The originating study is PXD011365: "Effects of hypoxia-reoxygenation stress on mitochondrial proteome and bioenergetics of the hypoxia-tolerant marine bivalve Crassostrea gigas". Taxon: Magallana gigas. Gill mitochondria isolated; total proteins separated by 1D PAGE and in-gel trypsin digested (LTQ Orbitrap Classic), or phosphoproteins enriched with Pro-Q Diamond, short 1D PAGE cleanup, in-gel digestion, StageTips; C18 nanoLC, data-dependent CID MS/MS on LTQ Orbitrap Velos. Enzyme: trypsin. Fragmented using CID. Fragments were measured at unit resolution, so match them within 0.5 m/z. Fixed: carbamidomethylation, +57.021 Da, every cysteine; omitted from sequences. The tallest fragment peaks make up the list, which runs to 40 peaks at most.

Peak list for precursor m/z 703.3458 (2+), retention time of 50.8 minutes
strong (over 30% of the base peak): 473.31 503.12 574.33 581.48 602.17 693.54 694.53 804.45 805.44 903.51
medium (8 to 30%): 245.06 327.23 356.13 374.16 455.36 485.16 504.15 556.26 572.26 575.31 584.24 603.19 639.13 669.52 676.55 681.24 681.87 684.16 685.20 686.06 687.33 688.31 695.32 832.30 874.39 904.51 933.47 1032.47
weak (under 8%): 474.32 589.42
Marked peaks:
y_4: 473.31
y_5: 574.33
y_7: 804.45
y_8: 903.51
y_9: 1032.47
y_10^2: 581.48
b_2: 245.06
b_3: 374.16
b_4: 503.12
b_5: 602.17
b_7: 832.30
b_8: 933.47
y_4-H2O: 455.36
y_5-H2O: 556.26
y_6-H2O: 687.33
b_3-H2O: 356.13
b_4-H2O: 485.16
b_5-H2O: 584.24
prec-H2O^2: 694.53
y_4 isotope: 474.32
b_4 isotope: 504.15
y_5 isotope: 575.31
b_5 isotope: 603.19
y_7 isotope: 805.44
y_8 isotope: 904.51
Assignment: [+42.0106]-SDEEVVMTPTKK
Match confidence: 99%
Other possibilities: none close
Modifications: acetylation on the N-terminus
Calculated mass: 1404.6806 Da
Bond coverage: 6 of 11
Neutral mass: 1404.677 Da
Residues whose order the peaks leave open: S1-D2, V6-M7, P9-K12